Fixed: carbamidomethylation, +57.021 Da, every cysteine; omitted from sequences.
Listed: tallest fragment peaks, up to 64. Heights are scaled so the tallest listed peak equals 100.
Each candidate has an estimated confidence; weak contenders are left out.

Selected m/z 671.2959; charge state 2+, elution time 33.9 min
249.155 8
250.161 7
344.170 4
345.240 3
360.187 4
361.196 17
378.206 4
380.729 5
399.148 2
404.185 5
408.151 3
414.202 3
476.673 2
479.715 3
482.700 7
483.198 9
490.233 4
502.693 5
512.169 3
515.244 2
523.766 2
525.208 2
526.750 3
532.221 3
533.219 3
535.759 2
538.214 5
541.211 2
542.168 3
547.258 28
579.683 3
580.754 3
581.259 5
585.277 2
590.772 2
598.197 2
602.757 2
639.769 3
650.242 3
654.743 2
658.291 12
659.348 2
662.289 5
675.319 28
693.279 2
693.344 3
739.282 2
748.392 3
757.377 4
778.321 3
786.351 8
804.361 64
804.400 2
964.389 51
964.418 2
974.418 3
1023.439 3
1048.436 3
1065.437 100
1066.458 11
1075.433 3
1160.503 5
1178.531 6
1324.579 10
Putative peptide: YLTCEQGEWR, near certain, 99%
Modifications: only the fixed ones
Calculated mass: 1340.5819 Da
Share of listed intensity explained: 71%
Bond coverage: 8 of 9
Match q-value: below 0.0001
Measured neutral mass: 1340.577 Da
Residues the ladder does not order: W9-R10
Fragment annotation:
249.155,a2
344.170,y2-NH3
360.187,b3-H2O
361.196,y2
378.206,b3
482.700,y7++
490.233,y3
533.219,y8++
547.258,y4
580.754,y9-H2O++
581.259,y9-NH3++
658.291,y5-NH3
662.289,precursor-H2O++
675.319,y5
786.351,y6-H2O
804.361,y6
964.389,y7
1065.437,y8
1160.503,y9-H2O
1178.531,y9

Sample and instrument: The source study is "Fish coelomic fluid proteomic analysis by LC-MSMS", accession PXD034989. Proteolysis was carried out with trypsin. Instrument for these spectra: timsTOF Pro.